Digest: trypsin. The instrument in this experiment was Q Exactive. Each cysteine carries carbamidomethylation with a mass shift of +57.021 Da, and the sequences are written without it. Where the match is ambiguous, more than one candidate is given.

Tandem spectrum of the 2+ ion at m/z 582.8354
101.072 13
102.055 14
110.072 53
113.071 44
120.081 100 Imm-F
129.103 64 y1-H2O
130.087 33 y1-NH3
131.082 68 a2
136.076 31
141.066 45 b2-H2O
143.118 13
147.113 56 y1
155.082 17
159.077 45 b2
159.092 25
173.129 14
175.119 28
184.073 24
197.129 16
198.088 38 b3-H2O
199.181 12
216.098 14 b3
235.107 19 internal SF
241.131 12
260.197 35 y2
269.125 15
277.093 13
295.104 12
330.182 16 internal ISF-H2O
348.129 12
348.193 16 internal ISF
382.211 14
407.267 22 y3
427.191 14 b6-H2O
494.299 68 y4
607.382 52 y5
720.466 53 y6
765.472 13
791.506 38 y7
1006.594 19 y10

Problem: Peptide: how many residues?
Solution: It has 12 residues.

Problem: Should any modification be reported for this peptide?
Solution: No.

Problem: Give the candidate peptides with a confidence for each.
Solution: GTGGTALISFLK (prob. 0.99)

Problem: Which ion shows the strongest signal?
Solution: That's Imm-F at m/z 120.081, in other words the immonium ion of phenylalanine.